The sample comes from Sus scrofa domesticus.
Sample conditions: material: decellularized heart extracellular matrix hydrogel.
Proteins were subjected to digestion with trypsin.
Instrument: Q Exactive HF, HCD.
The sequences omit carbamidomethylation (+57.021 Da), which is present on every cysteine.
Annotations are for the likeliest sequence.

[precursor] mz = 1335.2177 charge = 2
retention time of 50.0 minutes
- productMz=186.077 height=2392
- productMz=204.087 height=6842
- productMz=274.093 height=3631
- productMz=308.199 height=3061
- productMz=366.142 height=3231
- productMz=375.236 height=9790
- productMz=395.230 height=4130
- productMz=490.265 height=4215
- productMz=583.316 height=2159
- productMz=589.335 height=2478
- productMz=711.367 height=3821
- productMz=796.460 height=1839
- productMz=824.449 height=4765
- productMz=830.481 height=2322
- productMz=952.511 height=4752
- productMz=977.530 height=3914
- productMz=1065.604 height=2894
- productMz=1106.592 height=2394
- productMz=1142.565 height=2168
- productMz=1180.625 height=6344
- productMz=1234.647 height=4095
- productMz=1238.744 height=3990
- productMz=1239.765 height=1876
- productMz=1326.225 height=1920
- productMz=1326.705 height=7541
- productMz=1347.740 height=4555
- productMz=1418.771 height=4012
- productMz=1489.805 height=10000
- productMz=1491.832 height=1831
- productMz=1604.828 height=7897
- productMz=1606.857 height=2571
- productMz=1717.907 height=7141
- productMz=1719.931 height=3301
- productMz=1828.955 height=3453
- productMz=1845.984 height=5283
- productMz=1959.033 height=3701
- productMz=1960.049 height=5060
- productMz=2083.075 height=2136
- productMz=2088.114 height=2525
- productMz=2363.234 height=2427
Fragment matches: [(375.236, "y3"), (490.265, "y4"), (589.335, "y5"), (830.481, "y7"), (977.530, "y8"), (1106.592, "y9"), (1234.647, "y10"), (1347.740, "y11"), (1418.771, "y12"), (1489.805, "y13"), (1604.828, "y14"), (1717.907, "y15"), (1845.984, "y16"), (1959.033, "y17"), (308.199, "b3"), (395.230, "b4"), (583.316, "b6"), (711.367, "b7"), (824.449, "b8"), (952.511, "b9"), (1065.604, "b10"), (1180.625, "b11"), (1828.955, "y16-NH3"), (796.460, "a8"), (1326.225, "parent-H2O++"), (1326.705, "parent-NH3++"), (1960.049, "y17 iso1")]
Candidate peptides:
  PPLSSTQLQIDAALQEFQLVDLSR (confident)
Elemental formula: C118H193N31O39
Explained intensity: 76%
Backbone bonds with an ion: 17 of 23
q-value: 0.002
Observed mass: 2668.421 Da
Cleavage: one end was not made by the enzyme
Stretches of unproven order: P1-L3, S5-T6, Q18-L19, L22-R24